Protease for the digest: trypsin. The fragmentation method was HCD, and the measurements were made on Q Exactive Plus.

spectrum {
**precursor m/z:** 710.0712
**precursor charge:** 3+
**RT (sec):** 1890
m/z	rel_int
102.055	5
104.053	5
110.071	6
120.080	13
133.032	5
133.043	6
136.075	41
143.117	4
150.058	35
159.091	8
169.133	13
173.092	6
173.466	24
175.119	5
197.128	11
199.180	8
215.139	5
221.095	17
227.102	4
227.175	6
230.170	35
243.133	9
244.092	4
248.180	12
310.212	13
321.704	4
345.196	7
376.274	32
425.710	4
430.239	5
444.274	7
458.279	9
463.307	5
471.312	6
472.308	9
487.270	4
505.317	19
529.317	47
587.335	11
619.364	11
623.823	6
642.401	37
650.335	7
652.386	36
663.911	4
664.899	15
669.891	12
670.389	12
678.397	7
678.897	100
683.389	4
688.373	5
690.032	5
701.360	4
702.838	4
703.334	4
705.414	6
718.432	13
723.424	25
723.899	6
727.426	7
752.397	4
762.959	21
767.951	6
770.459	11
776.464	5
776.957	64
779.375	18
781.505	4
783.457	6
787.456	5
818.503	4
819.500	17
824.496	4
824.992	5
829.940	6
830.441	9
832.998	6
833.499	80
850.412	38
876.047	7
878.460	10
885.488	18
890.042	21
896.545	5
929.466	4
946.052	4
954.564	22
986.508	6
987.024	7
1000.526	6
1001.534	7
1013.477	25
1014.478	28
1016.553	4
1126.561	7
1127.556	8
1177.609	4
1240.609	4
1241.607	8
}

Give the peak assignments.
b9++ = 678.90, b12++ = 833.50, b11++ = 776.96, b3 = 529.32, b4 = 642.40, whole tag = 230.17, y1 = 150.06, b14++ = 954.56, b13++ = 890.04, b6 = 885.49, y2 = 221.10, int. PVL = 310.21, int. PV-CO = 169.13, b9-NH3++ = 670.39, b9-H2O++ = 669.89, int. PV = 197.13, int. DGGK(+229.16) = 587.34, b5 = 770.46, int. IE = 243.13, b2 = 458.28, int. GGK(+229.16) = 472.31, int. LI-CO = 199.18, b1 = 345.20, b10++ = 727.43, b11-H2O++ = 767.95, int. LI = 227.18, immonium M = 104.05, b12-NH3++ = 824.99, int. IE-CO = 215.14, immonium E = 102.06, int. QD = 244.09, b12-H2O++ = 824.50, b14-NH3++ = 946.05

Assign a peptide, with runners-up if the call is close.
(+229.16)-DLALQDGGK(+229.16)PVLIEAM, probability 99%

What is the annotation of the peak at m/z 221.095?
The ion y2 gives the peak at m/z 221.095; it corresponds to the last 2 residues (AM), charge 1+.

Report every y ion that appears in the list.
y1 and y2.

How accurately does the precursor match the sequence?
We calculate m/z 710.0745, so the error is -4.6 ppm.

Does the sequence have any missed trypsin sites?
Zero missed sites.